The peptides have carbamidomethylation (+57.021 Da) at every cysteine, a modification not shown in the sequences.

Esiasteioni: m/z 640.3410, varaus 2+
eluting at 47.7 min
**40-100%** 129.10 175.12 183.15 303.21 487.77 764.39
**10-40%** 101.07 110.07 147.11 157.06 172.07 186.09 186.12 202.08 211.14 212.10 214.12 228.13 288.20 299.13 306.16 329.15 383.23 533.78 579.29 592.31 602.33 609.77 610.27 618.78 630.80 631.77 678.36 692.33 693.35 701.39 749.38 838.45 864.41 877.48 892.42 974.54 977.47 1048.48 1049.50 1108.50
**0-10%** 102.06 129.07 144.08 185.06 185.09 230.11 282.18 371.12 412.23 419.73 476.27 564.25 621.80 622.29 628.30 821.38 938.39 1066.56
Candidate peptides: {"NVDIHVSPDKR": "very strong"}
PTMs: none
Molecular formula: C54H90N18O18
Bonds covered: 7 of 10
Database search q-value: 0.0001
Protein: Peptidase M14 domain-containing protein (NEMVEDRAFT_v1g199717, A7RNH8)
Residues: 63-73
Species: Nematostella vectensis
Precursor neutral mass: 1278.667 Da
Assignments: 175.12 is y1, 303.21 is y2, 602.33 is y5, 701.39 is y6, 838.45 is y7, 419.73 is y7^2+, 476.27 is y8^2+, 1066.56 is y9, 533.78 is y9^2+, 214.12 is b2, 329.15 is b3, 579.29 is b5, 678.36 is b6, 977.47 is b9, 186.12 is a2, 110.07 is immonium H

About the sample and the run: The sample material stems from Nematostella vectensis. Cleaved with trypsin. Mass spectrometer: Q Exactive. Fragmentation method: HCD.